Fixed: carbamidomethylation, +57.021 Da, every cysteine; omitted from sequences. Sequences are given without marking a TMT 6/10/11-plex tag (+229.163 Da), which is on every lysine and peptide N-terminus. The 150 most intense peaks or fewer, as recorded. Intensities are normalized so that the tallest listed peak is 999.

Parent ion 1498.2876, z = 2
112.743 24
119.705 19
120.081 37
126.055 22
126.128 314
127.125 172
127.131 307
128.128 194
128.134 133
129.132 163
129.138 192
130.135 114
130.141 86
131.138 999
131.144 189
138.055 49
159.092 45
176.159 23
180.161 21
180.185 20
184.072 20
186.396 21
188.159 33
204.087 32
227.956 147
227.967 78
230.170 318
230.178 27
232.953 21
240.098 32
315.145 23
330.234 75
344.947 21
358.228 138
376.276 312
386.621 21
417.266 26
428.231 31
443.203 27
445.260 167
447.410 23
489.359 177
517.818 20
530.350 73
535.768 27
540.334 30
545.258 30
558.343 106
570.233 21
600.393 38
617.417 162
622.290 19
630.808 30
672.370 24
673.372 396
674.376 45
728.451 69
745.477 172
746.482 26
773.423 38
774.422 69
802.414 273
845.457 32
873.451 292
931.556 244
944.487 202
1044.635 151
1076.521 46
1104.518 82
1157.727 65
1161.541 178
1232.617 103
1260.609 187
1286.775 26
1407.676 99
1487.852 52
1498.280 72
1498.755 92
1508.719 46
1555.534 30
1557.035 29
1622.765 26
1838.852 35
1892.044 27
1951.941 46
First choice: QSLDEAACGVFTNSEILWQQIK [confident]
Mods: only the fixed ones; Intensity explained: 88%; Bond coverage: 21 of 21; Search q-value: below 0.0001; Species: Drosophila melanogaster; Precursor neutral mass: 2994.561 Da; Order not fixed by the main ion series: none
Marked peaks:
  131.138 reporter
  673.372 b(4)
  230.170 cleaved tag
  126.128 reporter
  376.276 y(1)
  127.131 reporter
  873.451 b(6)
  802.414 b(5)
  931.556 y(5)
  944.487 b(7)
  128.128 reporter
  129.138 reporter
  131.144 reporter
  1260.609 b(10)
  1161.541 b(9)
  489.359 y(2)
  127.125 reporter
  745.477 y(4)
  445.260 b(2)
  129.132 reporter
  617.417 y(3)
  1044.635 y(6)
  358.228 b(1)
  128.134 reporter
  130.135 reporter
  558.343 b(3)
  1232.617 a(10)
  1407.676 b(11)
  130.141 reporter
  1104.518 b(8)
  330.234 a(1)
  530.350 a(3)
  1498.280 parent++
  774.422 a(5)
  728.451 y(4)-NH3
  1157.727 y(7)
  1487.852 y(10)
  1076.521 a(8)
  1951.941 b(16)
  1508.719 b(12)
  159.092 imm(W)
  674.376 b(4) iso1
  600.393 y(3)-NH3
  120.081 imm(F)
  1838.852 b(15)
  845.457 a(6)
  428.231 b(2)-NH3
  540.334 b(3)-H2O
  443.203 int(WQQ)
  1892.044 y(14)
  746.482 y(4) iso1
  1622.765 b(13)
  417.266 a(2)
  1286.775 y(8)
  315.145 int(WQ)

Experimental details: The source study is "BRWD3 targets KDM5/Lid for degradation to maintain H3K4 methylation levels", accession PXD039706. The specimen is from Drosophila melanogaster. Sample conditions: material: embryos; time: 18-24 h after egg laying; extract: anti-HA immunoprecipitation; mixed conditions: BRWD3-HA IP and Oregon-R control IP, 3 replicates each. Digestion was done with trypsin. The peptide ions were fragmented by HCD; the mass spectrometer was Orbitrap Fusion.